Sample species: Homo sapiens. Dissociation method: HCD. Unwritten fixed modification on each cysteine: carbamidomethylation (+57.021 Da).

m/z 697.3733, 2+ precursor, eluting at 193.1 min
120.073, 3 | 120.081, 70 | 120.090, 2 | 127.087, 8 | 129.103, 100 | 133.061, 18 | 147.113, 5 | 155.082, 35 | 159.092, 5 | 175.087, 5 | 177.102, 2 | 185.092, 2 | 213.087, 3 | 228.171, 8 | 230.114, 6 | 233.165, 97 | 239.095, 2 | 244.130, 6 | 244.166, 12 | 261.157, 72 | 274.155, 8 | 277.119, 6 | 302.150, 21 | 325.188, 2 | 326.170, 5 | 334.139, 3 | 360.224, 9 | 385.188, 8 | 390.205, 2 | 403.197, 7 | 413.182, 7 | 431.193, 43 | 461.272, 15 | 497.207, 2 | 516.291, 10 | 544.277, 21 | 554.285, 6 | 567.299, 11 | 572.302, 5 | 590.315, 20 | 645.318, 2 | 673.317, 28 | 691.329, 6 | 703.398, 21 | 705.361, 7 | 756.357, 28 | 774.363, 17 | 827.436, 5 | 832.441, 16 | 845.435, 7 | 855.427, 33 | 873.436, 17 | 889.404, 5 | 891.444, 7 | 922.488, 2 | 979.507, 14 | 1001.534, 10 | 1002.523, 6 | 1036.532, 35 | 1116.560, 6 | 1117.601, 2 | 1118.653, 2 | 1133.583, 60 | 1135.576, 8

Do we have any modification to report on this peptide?
Modifications to report: none.

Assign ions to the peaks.
y1+ +N = 133.061, y3+ +VK = 360.224, y4+ +T = 461.272, y5+ +E = 590.315, y6+ +I = 703.398, y7+ +E = 832.441, y8+ +F = 979.507, y9+ +G = 1036.532, y10++ +P = 567.299, b2+ +LF = 261.157, b10+ = 1133.583, y2-NH3+ = 244.130, y5-H2O+ = 572.302, y10-NH3+ = 1116.560, a2+ = 233.165, int PG-CO = 127.087, int PG = 155.082, int VK = 228.171, int FE = 277.119, int FPG = 302.150, int GFE = 334.139, int FEI = 390.205, int PGFE = 431.193, int PGFEI = 544.277, int PGFEIE = 673.317, imm(F) = 120.081

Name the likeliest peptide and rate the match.
1) LFPGFEIETVKN (99%)